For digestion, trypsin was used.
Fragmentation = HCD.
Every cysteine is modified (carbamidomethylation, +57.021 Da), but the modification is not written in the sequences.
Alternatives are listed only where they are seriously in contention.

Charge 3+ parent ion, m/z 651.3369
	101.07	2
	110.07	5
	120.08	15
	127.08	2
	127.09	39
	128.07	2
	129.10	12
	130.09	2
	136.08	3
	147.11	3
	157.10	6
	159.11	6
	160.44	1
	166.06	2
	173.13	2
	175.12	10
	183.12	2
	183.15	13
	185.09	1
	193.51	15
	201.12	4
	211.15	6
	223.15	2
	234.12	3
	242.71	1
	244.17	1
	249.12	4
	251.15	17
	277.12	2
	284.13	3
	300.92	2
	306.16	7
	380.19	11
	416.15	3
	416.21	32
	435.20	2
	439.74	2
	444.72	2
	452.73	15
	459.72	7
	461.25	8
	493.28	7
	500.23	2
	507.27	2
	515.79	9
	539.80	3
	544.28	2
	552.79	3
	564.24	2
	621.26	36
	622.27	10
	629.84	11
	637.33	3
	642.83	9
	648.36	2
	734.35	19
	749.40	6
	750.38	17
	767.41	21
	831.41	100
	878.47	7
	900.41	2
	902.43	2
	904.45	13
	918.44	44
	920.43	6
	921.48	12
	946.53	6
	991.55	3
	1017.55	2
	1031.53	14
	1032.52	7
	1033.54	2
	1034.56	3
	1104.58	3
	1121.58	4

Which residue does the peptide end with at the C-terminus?
It is arginine (R).

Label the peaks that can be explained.
101.07: Imm-Q, 110.07: Imm-H, 157.10: internal-SP-CO, 173.13: internal-LS-CO, 175.12: y1, 183.15: internal-PL-CO, 185.09: internal-SP, 201.12: internal-LS, 211.15: internal-PL, 223.15: a2, 251.15: b2, 306.16: y2, 380.19: b3, 416.21: y7 2+, 435.20: y3, 452.73: b7-NH3 2+, 459.72: y8 2+, 461.25: b7 2+, 493.28: b4, 500.23: internal-ELQE, 552.79: b9-NH3 2+, 564.24: y4, 621.26: y5, 734.35: y6, 750.38: b6, 831.41: y7, 904.45: b7-NH3, 918.44: y8, 921.48: b7, 1017.55: b8-NH3, 1031.53: y9, 1034.56: b8, 1104.58: b9-NH3, 1121.58: b9

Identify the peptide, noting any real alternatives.
LHELQEK[+43.0058]LSPLGEEMR - 0.99

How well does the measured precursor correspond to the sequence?
The calculated m/z comes out at 651.3350, for an error of +2.8 ppm.

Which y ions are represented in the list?
y1, y2, y3, y4, y5, y6, y7, y8 and y9.